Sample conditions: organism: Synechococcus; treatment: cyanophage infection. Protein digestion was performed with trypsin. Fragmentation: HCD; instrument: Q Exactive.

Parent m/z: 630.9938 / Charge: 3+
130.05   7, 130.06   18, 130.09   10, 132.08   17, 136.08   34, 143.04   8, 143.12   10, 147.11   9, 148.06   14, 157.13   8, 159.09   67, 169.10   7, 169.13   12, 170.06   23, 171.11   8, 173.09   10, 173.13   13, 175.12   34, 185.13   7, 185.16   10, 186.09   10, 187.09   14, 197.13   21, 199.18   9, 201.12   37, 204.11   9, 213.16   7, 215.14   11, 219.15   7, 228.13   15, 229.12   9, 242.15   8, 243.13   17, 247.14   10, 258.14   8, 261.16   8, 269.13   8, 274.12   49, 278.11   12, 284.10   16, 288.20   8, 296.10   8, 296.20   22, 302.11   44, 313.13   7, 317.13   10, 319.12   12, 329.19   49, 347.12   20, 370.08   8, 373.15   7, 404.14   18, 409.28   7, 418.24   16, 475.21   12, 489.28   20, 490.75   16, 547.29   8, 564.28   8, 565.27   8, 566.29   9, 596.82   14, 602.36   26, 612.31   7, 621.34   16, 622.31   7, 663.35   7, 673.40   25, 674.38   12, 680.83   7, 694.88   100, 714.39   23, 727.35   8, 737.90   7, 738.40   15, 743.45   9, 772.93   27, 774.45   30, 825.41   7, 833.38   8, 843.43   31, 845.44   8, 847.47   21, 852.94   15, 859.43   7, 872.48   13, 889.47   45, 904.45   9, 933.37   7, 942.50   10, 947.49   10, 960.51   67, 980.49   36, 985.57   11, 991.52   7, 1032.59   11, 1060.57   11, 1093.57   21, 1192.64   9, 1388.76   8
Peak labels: y1 175.12 | y3 329.19 | y7 714.39 | y8 843.43 | y9 980.49 | y9++ 490.75 | y10 1093.57 | y10++ 547.29 | y11 1192.64 | y11++ 596.82 | y13 1388.76 | y13++ 694.88 | y15++ 772.93 | y16++ 852.94 | b2 347.12 | b3 404.14 | y8-H2O 825.41 | b12-H2O++ 680.83 | a2 319.12 | internal-VPV 296.20 | internal-C[Carbamidomethyl]GV 317.13 | internal-PVVL 409.28 | imm W 159.09
Proposed peptide: WC[Carbamidomethyl]GVPVVLHESNAIPGR (prob. 0.99)
Modifications: carbamidomethylation on C2; Elemental formula: C84H131N25O23S; Theoretical neutral mass: 1889.9570 Da; Precursor mass error: +1.3 ppm; Share of listed intensity explained: 34%; Backbone bonds with an ion: 11 of 16; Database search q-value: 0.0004; Precursor neutral mass: 1889.960 Da; Residues whose order the peaks leave open: P5-V6, S11-I14, P15-G16